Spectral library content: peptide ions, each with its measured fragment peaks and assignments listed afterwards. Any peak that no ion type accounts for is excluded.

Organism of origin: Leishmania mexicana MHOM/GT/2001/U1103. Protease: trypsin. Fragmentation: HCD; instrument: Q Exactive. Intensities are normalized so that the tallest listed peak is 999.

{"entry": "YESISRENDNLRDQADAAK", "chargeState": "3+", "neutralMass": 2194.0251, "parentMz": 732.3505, "mz": [187.072,200.139,201.123,218.150,228.136,230.079,244.092,258.108,265.118,289.187,293.113,362.134,380.145,551.287,603.311,739.357,796.868,837.412,865.403,945.418,951.975,953.929,989.455,1024.971,1094.477,1208.516], "intensity": [22,85,49,214,17,24,22,21,368,244,246,45,129,37,43,35,127,30,39,108,42,999,178,132,393,33], "assignment": ["internal AD","y2-18","y2-17","y2","internal NL","internal ND","internal EN","internal ADA","a2","y3","b2","b3-18","b3","y10^2+","y6","b12^2+","b13^2+","a7","b7","b16-17^2+","y17^2+","b16^2+","b17^2+","b18^2+","b9","b10"]}
Reliability: 0.99

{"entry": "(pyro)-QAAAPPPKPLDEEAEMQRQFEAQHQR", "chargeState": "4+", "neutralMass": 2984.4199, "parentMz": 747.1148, "mz": [183.077,183.149,195.113,201.087,211.143,226.119,226.155,245.077,254.113,259.092,286.150,297.156,303.178,323.207,325.151,326.170,420.261,422.201,423.209,440.238,533.341,568.294,639.333,648.369,721.340,729.853,768.374,785.367,794.376,829.894,830.390,855.413,855.748,894.416,915.452,949.939,958.943,1007.949,1016.450,1043.500,1072.995,1073.493,1113.011,1121.518,1182.580,1185.573,1225.566,1234.102,1234.598], "intensity": [46,187,203,23,35,504,737,53,999,21,53,384,123,526,382,130,165,21,34,165,44,95,375,192,31,271,92,41,156,238,274,218,375,107,40,39,256,51,186,98,85,150,41,775,39,96,35,265,479], "assignment": ["b2","internal PL-28","internal PP","internal EA","internal PL","a3","internal PK","internal DE","b3","internal EE","y2-17","a4","y2","internal PPK","b4","internal PLD","internal PPPK","b5","y3-17","y3","internal PPKPL","y4","y5","internal PPKPLD","y11-17^2+","y11^2+","y6","y12-18^2+","y12^2+","b16^2+","b16^2+ isotope","y21^3+","y21^3+ isotope","y14^2+","y7","y15-18^2+","y15^2+","y16-17^2+","y16^2+","y8","y17^2+","y17^2+ isotope","y18-17^2+","y18^2+","y9-17","y19^2+","y20-17^2+","y20^2+","y20^2+ isotope"]}
Reliability: 0.99